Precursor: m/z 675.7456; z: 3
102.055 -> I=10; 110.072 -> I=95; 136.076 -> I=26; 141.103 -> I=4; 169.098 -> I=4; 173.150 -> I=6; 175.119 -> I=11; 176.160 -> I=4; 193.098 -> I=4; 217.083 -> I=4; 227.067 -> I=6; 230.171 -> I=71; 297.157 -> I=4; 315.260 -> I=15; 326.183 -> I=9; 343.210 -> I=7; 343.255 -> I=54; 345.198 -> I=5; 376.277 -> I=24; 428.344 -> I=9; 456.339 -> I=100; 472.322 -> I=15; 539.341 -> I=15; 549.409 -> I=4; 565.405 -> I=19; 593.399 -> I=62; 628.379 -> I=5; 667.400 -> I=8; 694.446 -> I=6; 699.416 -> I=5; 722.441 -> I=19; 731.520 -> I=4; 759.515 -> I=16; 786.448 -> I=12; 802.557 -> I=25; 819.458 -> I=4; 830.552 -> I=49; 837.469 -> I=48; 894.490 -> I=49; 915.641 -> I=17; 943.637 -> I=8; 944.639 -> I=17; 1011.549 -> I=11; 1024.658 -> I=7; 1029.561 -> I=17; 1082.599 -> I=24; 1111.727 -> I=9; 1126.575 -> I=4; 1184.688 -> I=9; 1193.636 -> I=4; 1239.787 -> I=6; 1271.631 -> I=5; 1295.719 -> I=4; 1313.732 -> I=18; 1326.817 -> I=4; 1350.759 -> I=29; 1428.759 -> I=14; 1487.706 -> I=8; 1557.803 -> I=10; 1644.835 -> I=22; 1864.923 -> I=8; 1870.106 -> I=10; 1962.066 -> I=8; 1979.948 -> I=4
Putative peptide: (tmt)-AK(tmt)TALPAQSAATLPAR
Estimated probability: 99%
PTMs: a TMT 6/10/11-plex tag on the N-terminus and a TMT 6/10/11-plex tag on K2
Calculated mass: 2024.2148 Da
Error: +0.1 ppm
Explained intensity: 27%
Bonds covered: 9 of 15
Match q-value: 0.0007
Neutral mass: 2024.215 Da
Order not fixed by the main ion series: A1-T3, P6-A7, A11-L13, P14-A15
Ions assigned:
102.055 -> I=10 = unknown; 110.072 -> I=95 = unknown; 136.076 -> I=26 = unknown; 141.103 -> I=4 = unknown; 169.098 -> I=4 = unknown; 173.150 -> I=6 = unknown; 175.119 -> I=11 = y1; 176.160 -> I=4 = unknown; 193.098 -> I=4 = unknown; 217.083 -> I=4 = unknown; 227.067 -> I=6 = unknown; 230.171 -> I=71 = tag ion; 297.157 -> I=4 = internal PAQ; 315.260 -> I=15 = unknown; 326.183 -> I=9 = y3-NH3; 343.210 -> I=7 = y3; 343.255 -> I=54 = unknown; 345.198 -> I=5 = unknown; 376.277 -> I=24 = unknown; 428.344 -> I=9 = unknown; 456.339 -> I=100 = unknown; 472.322 -> I=15 = b5++; 539.341 -> I=15 = unknown; 549.409 -> I=4 = unknown; 565.405 -> I=19 = unknown; 593.399 -> I=62 = unknown; 628.379 -> I=5 = y6; 667.400 -> I=8 = unknown; 694.446 -> I=6 = unknown; 699.416 -> I=5 = y7; 722.441 -> I=19 = unknown; 731.520 -> I=4 = a3; 759.515 -> I=16 = b3; 786.448 -> I=12 = y8; 802.557 -> I=25 = a4; 819.458 -> I=4 = unknown; 830.552 -> I=49 = b4; 837.469 -> I=48 = unknown; 894.490 -> I=49 = unknown; 915.641 -> I=17 = a5; 943.637 -> I=8 = b5; 944.639 -> I=17 = unknown; 1011.549 -> I=11 = unknown; 1024.658 -> I=7 = unknown; 1029.561 -> I=17 = unknown; 1082.599 -> I=24 = y11; 1111.727 -> I=9 = b7; 1126.575 -> I=4 = unknown; 1184.688 -> I=9 = unknown; 1193.636 -> I=4 = unknown; 1239.787 -> I=6 = b8; 1271.631 -> I=5 = unknown; 1295.719 -> I=4 = unknown; 1313.732 -> I=18 = unknown; 1326.817 -> I=4 = b9; 1350.759 -> I=29 = unknown; 1428.759 -> I=14 = unknown; 1487.706 -> I=8 = unknown; 1557.803 -> I=10 = unknown; 1644.835 -> I=22 = unknown; 1864.923 -> I=8 = unknown; 1870.106 -> I=10 = unknown; 1962.066 -> I=8 = unknown; 1979.948 -> I=4 = unknown

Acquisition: The sample is from Homo sapiens. Protein digestion was performed with trypsin. MS instrument: Q Exactive HF-X. Fragments with a clear isotope pattern were recalculated as singly charged ions.